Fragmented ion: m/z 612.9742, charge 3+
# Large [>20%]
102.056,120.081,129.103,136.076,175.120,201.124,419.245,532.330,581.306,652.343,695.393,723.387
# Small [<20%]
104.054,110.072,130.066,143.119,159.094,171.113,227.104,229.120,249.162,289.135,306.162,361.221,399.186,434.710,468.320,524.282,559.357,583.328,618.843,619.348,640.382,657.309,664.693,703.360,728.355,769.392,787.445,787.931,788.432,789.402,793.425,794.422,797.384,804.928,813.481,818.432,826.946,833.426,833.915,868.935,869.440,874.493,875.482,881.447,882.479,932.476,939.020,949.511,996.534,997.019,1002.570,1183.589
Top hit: DIPETVTEASAAAGYVSR (confidence 99%)
PTMs: none; Formula: C78H125N21O30; Calculated monoisotopic mass: 1835.8901 Da; Precursor mass error: +5.8 ppm; Intensity explained: 38%; Backbone bonds with an ion: 9 of 17; Source protein: NADPH-dependent glutamate synthase beta chain (SAMN02745219_00786, A0A1M6CWT1); Location: 879-896
Annotation: imm. E (102.06), imm. Y (136.08), y1 (175.12), a2 (201.12), b2 (229.12), y3 (361.22), y4 (524.28), y5 (581.31), y6 (652.34), internal PETVTE (657.31), y7 (723.39), y8 (794.42), y9 (881.45)
Likely co-fragmented peptide: VGDRVLFSKYAGNEVKIDDEEYLIMR, charge 5, m/z 612.72; its peaks: y2 (306.16), y3 (419.25), y4 (532.33), b6 (640.38), y5 (695.39), b7 (787.45)

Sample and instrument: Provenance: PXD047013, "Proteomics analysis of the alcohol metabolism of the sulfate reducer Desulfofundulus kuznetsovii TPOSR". The sample comes from Desulfofundulus sp. TPOSR. Conditions of this sample: strain: TPOSR (DSM 110707); genome: GCF_011393055.1; material: cells; treatment: lactate (20 mM) as electron donor; time: mid-exponential phase. The proteins underwent trypsin digestion. The instrument was Orbitrap Exploris 480, and the fragmentation method was HCD.